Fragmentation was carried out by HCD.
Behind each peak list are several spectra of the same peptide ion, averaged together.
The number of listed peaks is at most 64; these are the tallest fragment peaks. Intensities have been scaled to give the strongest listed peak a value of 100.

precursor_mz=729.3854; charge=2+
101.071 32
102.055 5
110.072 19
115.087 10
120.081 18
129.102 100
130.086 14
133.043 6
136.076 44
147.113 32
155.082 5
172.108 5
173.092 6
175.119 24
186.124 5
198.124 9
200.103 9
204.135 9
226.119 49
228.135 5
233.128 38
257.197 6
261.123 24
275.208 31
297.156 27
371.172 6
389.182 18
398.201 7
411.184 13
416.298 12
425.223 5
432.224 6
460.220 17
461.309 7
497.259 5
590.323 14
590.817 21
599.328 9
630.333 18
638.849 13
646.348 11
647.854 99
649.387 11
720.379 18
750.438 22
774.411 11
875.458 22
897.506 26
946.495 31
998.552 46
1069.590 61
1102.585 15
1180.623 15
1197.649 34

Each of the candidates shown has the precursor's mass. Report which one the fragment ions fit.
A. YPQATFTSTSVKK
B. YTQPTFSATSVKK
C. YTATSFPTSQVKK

A, peptide YPQATFTSTSVKK. Number of matched b and y ions: 14 for A, 4 for B and 3 for C.

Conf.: almost certain
What each peak is: 147.113 (y1 +K), 275.208 (y2 +K), 461.309 (y4 +SV), 649.387 (y6 +ST), 750.438 (y7 +T), 897.506 (y8 +F), 998.552 (y9 +T), 1069.590 (y10 +A), 1197.649 (y11 +Q), 599.328 (y11++), 647.854 (y12++ +P), 261.123 (b2 +YP), 389.182 (b3 +Q), 460.220 (b4 +A), 129.102 (y1-H2O), 130.086 (y1-NH3), 257.197 (y2-H2O), 1180.623 (y11-NH3), 590.323 (y11-H2O++), 590.817 (y11-NH3++), 638.849 (y12-H2O++), 371.172 (b3-H2O), 233.128 (a2), 432.224 (a4), 720.379 (precursor-H2O++), 155.082 (internal AT-H2O), 172.108 (internal QA-CO), 173.092 (internal AT), 198.124 (internal PQ-CO), 200.103 (internal QA), 226.119 (internal PQ), 297.156 (internal PQA), 398.201 (internal PQAT), 101.071 (imm Q), 120.081 (imm F), 136.076 (imm Y)